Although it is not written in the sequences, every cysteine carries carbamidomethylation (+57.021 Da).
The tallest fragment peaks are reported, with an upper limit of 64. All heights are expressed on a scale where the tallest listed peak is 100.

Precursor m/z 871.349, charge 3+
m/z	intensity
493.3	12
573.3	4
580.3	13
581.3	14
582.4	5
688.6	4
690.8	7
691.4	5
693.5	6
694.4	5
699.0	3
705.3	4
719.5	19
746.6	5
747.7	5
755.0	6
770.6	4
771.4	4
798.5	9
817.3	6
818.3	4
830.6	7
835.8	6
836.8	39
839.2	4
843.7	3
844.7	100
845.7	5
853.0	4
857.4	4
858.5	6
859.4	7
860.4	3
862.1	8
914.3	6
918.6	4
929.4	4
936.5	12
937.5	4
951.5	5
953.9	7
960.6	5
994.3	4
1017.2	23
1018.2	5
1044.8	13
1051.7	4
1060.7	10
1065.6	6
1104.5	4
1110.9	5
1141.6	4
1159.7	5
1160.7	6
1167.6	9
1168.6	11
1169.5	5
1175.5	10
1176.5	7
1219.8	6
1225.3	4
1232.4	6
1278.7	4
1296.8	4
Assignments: 493.3: y4+; 580.3: y5+; 693.5: y6+; 936.5: y9+; 1065.6: y10+; 719.5: y14++; 755.0: y15++; 798.5: y16++; 1044.8: y20++; 857.4: b7+; 1104.5: b9+; 1175.5: b10+; 1232.4: b11+; 1017.2: b19++; 1060.7: b20++; 937.5: y9+ isotope; 1176.5: b10+ isotope
Best candidate: DFMMTCACSAGPAFEGGEISCGTR
Confidence in the match: 0.99
PTMs: only the fixed ones
Chemical formula: C105H162N30O38S5
Intensity explained: 30%
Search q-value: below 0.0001
Measured neutral mass: 2611.025 Da
Stretches of unproven order: D1-M4, T5-A7, P12-F14, G16-E18, C21-R24

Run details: Source species: Eubacterium limosum. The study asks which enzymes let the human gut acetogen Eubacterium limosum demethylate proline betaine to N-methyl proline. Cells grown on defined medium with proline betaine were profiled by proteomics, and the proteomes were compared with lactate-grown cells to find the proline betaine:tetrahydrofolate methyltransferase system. Recorded for this sample: strain: ATCC 8486; material: cells; medium: defined medium with 50 mM proline betaine; treatment: growth substrate proline betaine. Digestion: trypsin. The instrument used was Orbitrap Fusion. The fragment scans are low resolution (about ±0.5 m/z).